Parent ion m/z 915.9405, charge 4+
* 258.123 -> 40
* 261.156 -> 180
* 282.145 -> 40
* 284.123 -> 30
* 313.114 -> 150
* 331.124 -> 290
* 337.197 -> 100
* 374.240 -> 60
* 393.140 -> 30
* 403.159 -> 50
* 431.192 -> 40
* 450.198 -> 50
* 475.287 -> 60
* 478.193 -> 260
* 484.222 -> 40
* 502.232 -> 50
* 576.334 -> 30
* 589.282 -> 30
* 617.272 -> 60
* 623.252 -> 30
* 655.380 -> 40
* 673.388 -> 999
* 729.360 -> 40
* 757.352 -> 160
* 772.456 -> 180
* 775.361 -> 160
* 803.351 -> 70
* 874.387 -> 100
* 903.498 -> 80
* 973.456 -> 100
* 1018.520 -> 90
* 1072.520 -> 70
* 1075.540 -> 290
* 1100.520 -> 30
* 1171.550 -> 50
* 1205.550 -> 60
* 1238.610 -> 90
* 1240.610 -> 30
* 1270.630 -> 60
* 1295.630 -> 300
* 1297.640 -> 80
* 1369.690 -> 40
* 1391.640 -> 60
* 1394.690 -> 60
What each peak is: 261.16 y(3), 374.24 y(4), 475.29 y(5), 576.33 y(6), 673.39 y(7), 337.20 y(7)++, 772.46 y(8), 903.50 y(9), 1018.52 y(10), 1075.54 y(11), 1238.61 y(12), 1295.63 y(13), 1394.69 y(14), 331.12 b(3), 478.19 b(4), 775.36 b(7), 1205.55 b(11), 1391.64 b(12), 655.38 y(7)-H2O, 313.11 b(3)-H2O, 757.35 b(7)-H2O, 450.20 a(4), 258.12 int. WA, 284.12 int. PDA, 393.14 int. GYGD, 431.19 int. PDAF, 617.27 int. PDAFW, 803.35 int. PDAFWW
Interpretation: DSQFPSIPDAFWWAVVSMTTVGYGDMVPTTIGGK (99%)
Mods: none; Monoisotopic mass: 3659.7316 Da; Precursor error: +0.3 ppm; Share of listed intensity explained: 83%; Bonds covered: 17 of 33; Protein: Potassium voltage-gated channel subfamily A member 2 (Kcna2, P63141); Location: 355-388; Species: Mus musculus; Precursor neutral mass: 3659.733 Da

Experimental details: The sample was taken from Mus musculus. Experimental condition: material: brain. The sample was digested using trypsin. Which instrument? Q Exactive.